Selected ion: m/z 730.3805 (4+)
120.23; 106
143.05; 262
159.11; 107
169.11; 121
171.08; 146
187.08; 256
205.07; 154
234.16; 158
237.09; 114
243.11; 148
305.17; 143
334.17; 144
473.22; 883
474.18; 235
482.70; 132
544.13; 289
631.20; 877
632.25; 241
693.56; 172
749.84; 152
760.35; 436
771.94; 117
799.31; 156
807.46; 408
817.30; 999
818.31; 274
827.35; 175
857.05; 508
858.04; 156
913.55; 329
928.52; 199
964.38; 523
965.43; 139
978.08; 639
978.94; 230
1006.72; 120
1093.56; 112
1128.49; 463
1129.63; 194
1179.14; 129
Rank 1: GLEESITRLEKEIDVLEFGESAPAASK 99%
Modified residues: none
Formula: C127H208N32O46
Calculated monoisotopic mass: 2917.4920 Da
Precursor mass error: +0.3 ppm
Matched intensity: 82%
Cleavages seen: 15 of 26
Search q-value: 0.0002
Protein's organism: Mus musculus
Observed mass: 2917.493 Da
Residues whose order the peaks leave open: G1-L2, E3-E10, K11-E12, P23-A24, S26-K27
Fragment ions: 143.05 = a2 | 171.08 = b2 | 234.16 = y2 | 237.09 = y5^2+ | 305.17 = y3 | 473.22 = y5 | 474.18 = y5 M+1 | 482.70 = y10^2+ | 544.13 = y6 | 631.20 = y7 | 632.25 = y7 M+1 | 693.56 = b12^2+ | 749.84 = b13^2+ | 760.35 = y8 | 799.31 = y9-H2O | 807.46 = b14^2+ | 817.30 = y9 | 818.31 = y9 M+1 | 857.05 = b15^2+ | 913.55 = b16^2+ | 964.38 = y10 | 965.43 = y10 M+1 | 978.08 = b17^2+ | 1093.56 = y11 | 1128.49 = b10 | 1129.63 = b10 M+1 | 1179.14 = b21-H2O^2+

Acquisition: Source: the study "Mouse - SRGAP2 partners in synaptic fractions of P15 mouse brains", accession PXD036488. This one is from Mus musculus. Recorded for this sample: strain: Swiss; material: brain synaptic membrane fraction; time: postnatal day 15; extract: co-immunoprecipitation, on-bead tryptic digest. Digestion enzyme: trypsin. Fragment spectra were generated by HCD and measured on Orbitrap Fusion. The fragment scans are low resolution (about ±0.5 m/z).